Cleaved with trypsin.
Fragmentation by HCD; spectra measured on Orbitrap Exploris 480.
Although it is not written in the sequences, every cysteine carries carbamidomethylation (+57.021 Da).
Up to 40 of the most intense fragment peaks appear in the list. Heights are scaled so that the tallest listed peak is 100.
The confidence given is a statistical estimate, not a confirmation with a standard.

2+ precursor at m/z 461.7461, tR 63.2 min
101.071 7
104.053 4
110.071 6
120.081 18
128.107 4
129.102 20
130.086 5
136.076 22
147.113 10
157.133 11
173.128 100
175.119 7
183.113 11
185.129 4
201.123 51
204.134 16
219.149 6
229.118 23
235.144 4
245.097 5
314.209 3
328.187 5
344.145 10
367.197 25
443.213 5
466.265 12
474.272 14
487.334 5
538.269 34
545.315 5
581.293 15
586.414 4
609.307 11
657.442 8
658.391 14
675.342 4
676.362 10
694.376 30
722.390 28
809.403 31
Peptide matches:
  LDLDVYGK, very high, 99%
Mass error: -3.4 ppm | Intensity explained: 48% | Bonds covered: 7 of 7 | Observed mass: 921.478 Da | Residues the ladder does not order: none
Ion assignments:
m/z 147.11: y1+
m/z 204.13: y2+
m/z 367.20: y3+
m/z 466.27: y4+
m/z 581.29: y5+
m/z 694.38: y6+
m/z 809.40: y7+
m/z 229.12: b2+
m/z 129.10: y1-H2O+
m/z 130.09: y1-NH3+
m/z 676.36: y6-H2O+
m/z 201.12: a2+
m/z 314.21: a3+
m/z 328.19: int. LDV
m/z 344.15: int. DLD
m/z 443.21: int. DLDV
m/z 136.08: Y immonium